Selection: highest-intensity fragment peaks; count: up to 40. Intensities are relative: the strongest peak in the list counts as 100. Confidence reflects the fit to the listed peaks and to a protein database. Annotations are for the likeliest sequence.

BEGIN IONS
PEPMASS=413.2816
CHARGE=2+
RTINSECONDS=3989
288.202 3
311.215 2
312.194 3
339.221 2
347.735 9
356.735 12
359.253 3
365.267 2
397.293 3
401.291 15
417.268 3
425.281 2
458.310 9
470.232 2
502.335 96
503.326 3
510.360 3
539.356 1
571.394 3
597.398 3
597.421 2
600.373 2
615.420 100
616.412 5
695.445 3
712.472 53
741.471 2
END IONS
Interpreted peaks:
288.202 → y2
312.194 → int(PLT)
347.735 → y6-H2O++
356.735 → y6++
401.291 → y3
425.281 → b4
502.335 → y4
597.398 → y5-H2O
615.420 → y5
695.445 → y6-NH3
712.472 → y6
Top hit: LPLTLIR
Confidence: 50%
Alternatives: LPLTLLR (50%)
Leucine and isoleucine cannot be told apart here.

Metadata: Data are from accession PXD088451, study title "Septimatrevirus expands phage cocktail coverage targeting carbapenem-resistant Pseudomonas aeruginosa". Protease for the digest: trypsin. Measured on timsTOF HT.